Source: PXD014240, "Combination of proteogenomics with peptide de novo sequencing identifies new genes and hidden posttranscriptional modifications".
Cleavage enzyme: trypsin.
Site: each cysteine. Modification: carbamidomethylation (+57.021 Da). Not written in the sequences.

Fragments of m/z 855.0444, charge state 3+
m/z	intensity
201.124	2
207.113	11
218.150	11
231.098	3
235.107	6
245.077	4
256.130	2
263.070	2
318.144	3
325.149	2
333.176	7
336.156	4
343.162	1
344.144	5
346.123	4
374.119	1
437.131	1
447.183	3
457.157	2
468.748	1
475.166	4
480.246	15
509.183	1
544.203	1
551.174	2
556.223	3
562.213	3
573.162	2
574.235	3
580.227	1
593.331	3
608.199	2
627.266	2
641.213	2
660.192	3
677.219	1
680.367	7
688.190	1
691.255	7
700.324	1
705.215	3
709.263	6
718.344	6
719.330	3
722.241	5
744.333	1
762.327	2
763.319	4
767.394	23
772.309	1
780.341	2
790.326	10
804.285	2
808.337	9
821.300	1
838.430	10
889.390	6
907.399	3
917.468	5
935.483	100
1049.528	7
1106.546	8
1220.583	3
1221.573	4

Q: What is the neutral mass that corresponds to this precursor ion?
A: 2562.111 Da, the result of (m/z minus 1.00728) times 3.

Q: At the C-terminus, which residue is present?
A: Residue: lysine (K).

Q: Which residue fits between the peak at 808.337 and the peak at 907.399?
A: The gap comes to 99.062. The residue that fits is valine (V), residue mass 99.068.

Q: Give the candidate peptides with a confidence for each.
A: AYTEDEVVSSDM[+15.9949]NGNPASSIFDAK (prob. 0.99)

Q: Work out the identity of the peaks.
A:
201.124	y2-NH3
207.113	a2
218.150	y2
231.098	internal TE
235.107	b2
245.077	internal ED
256.130	internal PAS
263.070	internal DM[+15.9949]
318.144	b3-H2O
333.176	y3
336.156	b3
343.162	internal PASS
344.144	internal DEV
346.123	internal TED
374.119	internal EDE
437.131	internal SSDM[+15.9949]
447.183	b4-H2O
475.166	internal TEDE
480.246	y4
562.213	b5-H2O
580.227	b5
593.331	y5
680.367	y6
691.255	b6-H2O
709.263	b6
767.394	y7
780.341	a7
790.326	b7-H2O
808.337	b7
838.430	y8
889.390	b8-H2O
907.399	b8
917.468	y9-H2O
935.483	y9
1049.528	y10
1106.546	y11
1220.583	y12

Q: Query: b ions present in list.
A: b2, b3, b5, b6, b7 and b8.